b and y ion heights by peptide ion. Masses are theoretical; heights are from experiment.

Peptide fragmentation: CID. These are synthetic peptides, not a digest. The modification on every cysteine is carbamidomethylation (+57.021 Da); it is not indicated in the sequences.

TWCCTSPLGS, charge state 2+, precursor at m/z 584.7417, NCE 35
276.155|2 (y3)
288.134|96 (b2)
373.208|55 (y4)
448.165|31 (b3)
460.240|97 (y5)
561.288|26 (y6)
608.196|13 (b4)
709.243|100 (b5)
721.319|24 (y7)
796.275|55 (b6)
881.349|82 (y8)
893.328|10 (b7)
1006.412|50 (b8)
1063.434|11 (b9)

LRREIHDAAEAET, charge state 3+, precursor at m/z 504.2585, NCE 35
249.108|1 (y2)
278.172|1 (b4++)
320.145|1 (y3)
334.714|1 (b5++)
403.243|1 (b6++)
426.294|1 (b3)
449.188|1 (y4)
460.757|4 (b7++)
478.720|1 (y9++)
496.275|1 (b8++)
520.225|1 (y5)
531.794|2 (b9++)
543.241|1 (y10++)
591.262|1 (y6)
596.315|12 (b10++)
621.291|1 (y11++)
631.834|16 (b11++)
668.420|1 (b5)
696.355|100 (b12++)
706.289|1 (y7)
805.479|1 (b6)
920.506|1 (b7)
956.432|1 (y9)

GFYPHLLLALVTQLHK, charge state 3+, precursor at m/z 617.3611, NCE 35
199.132|1 (y3++)
205.097|2 (b2)
263.161|1 (y4++)
284.172|1 (y2)
313.685|1 (y5++)
358.182|1 (b6++)
363.219|1 (y6++)
368.160|4 (b3)
397.256|1 (y3)
414.724|1 (b7++)
419.761|1 (y7++)
465.213|1 (b4)
471.266|1 (b8++)
506.784|1 (b9++)
511.821|1 (y9++)
525.314|2 (y4)
563.326|3 (b10++)
568.364|1 (y10++)
602.272|1 (b5)
624.906|1 (y11++)
626.362|7 (y5)
663.384|1 (b12++)
693.435|8 (y12++)
715.356|1 (b6)
725.430|7 (y6)
727.414|1 (b13++)
741.961|100 (y13++)
783.956|1 (b14++)
823.493|30 (y14++)
828.440|1 (b7)
838.515|3 (y7)
852.485|8 (b15++)
897.027|1 (y15++)
909.552|1 (y8)
941.524|1 (b8)
1012.561|3 (b9)
1022.636|1 (y9)
1125.646|3 (b10)
1135.720|1 (y10)
1224.714|1 (b11)
1248.804|1 (y11)
1325.762|1 (b12)
1566.904|1 (b14)

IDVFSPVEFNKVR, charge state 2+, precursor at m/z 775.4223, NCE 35
229.118|1 (b2)
274.187|1 (y2)
328.187|6 (b3)
402.282|3 (y3)
446.256|1 (y7++)
475.255|3 (b4)
494.782|22 (y8++)
516.325|10 (y4)
538.298|33 (y9++)
562.287|4 (b5)
611.833|26 (y10++)
659.340|2 (b6)
661.367|70 (y11++)
663.394|16 (y5)
688.366|3 (b12++)
718.880|21 (y12++)
758.408|41 (b7)
792.436|12 (y6)
887.451|3 (b8)
891.505|6 (y7)
988.557|100 (y8)
1034.519|1 (b9)
1075.589|35 (y9)
1148.562|1 (b10)
1222.658|13 (y10)
1276.657|1 (b11)
1321.726|2 (y11)
1375.726|4 (b12)
1436.753|1 (y12)

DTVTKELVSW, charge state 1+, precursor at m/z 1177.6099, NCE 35
391.198|1 (y3)
417.198|5 (b4)
504.282|1 (y4)
545.293|6 (b5)
633.324|1 (y5)
674.336|20 (b6)
761.419|10 (y6)
787.420|32 (b7)
862.467|8 (y7)
886.488|100 (b8)
961.535|2 (y8)
973.520|51 (b9)
1062.583|10 (y9)

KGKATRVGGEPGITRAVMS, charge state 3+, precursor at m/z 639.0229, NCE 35
186.124|1 (b2)
193.132|1 (b4++)
237.090|1 (y2)
282.152|1 (y5++)
314.219|1 (b3)
321.706|1 (b6++)
336.159|1 (y3)
371.240|1 (b7++)
385.256|1 (b4)
389.218|1 (y7++)
399.751|1 (b8++)
407.196|1 (y4)
428.262|2 (b9++)
466.255|7 (y9++)
486.303|1 (b5)
492.783|16 (b10++)
541.309|2 (b11++)
559.287|2 (y11++)
563.297|2 (y5)
569.820|2 (b12++)
587.798|1 (y12++)
626.362|13 (b13++)
642.405|1 (b6)
664.345|4 (y6)
676.886|1 (b14++)
715.383|2 (y14++)
741.473|1 (b7)
754.936|2 (b15++)
765.906|8 (y15++)
777.429|3 (y7)
790.455|3 (b16++)
801.425|31 (y16++)
834.450|5 (y8)
839.989|4 (b17++)
855.516|1 (b9)
865.473|22 (y17++)
893.983|100 (y18++)
905.509|7 (b18++)
931.503|16 (y9)
984.559|5 (b10)
1060.546|1 (y10)
1081.611|1 (b11)
1117.567|1 (y11)
1138.633|1 (b12)
1174.589|1 (y12)
1251.717|1 (b13)
1273.657|1 (y13)

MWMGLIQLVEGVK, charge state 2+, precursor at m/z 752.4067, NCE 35
246.181|1 (y2)
303.203|11 (y3)
318.127|29 (b2)
432.245|22 (y4)
443.274|1 (y8++)
449.168|11 (b3)
499.816|1 (y9++)
506.189|6 (b4)
528.327|1 (y10++)
531.314|18 (y5)
593.847|8 (y11++)
619.273|31 (b5)
644.398|28 (y6)
686.886|14 (y12++)
732.357|38 (b6)
772.456|59 (y7)
860.416|16 (b7)
885.540|77 (y8)
973.500|16 (b8)
998.624|14 (y9)
1055.646|68 (y10)
1072.568|26 (b9)
1186.686|79 (y11)
1201.611|20 (b10)
1258.632|4 (b11)
1357.701|100 (b12)
1372.766|2 (y12)

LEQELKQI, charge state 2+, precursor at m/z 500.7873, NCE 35
243.134|67 (b2)
251.173|1 (y4++)
260.160|37 (y2)
371.193|36 (b3)
371.211|36 (b6++)
379.724|31 (y6++)
388.255|35 (y3)
435.240|53 (b7++)
444.245|6 (y7++)
501.340|1 (y4)
613.319|64 (b5)
630.382|21 (y5)
741.414|100 (b6)
758.441|55 (y6)
869.473|66 (b7)
887.483|7 (y7)

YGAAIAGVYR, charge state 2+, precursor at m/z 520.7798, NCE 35
175.119|2 (y1)
221.092|11 (b2)
283.158|1 (y5++)
292.129|17 (b3)
338.182|13 (y2)
339.700|3 (y6++)
363.166|24 (b4)
375.219|1 (y7++)
410.737|3 (y8++)
437.251|5 (y3)
439.248|1 (y9++)
476.250|50 (b5)
494.272|65 (y4)
547.287|33 (b6)
565.309|100 (y5)
604.309|3 (b7)
678.393|43 (y6)
703.377|9 (b8)
749.430|21 (y7)
820.468|9 (y8)
866.441|4 (b9)
877.489|4 (y9)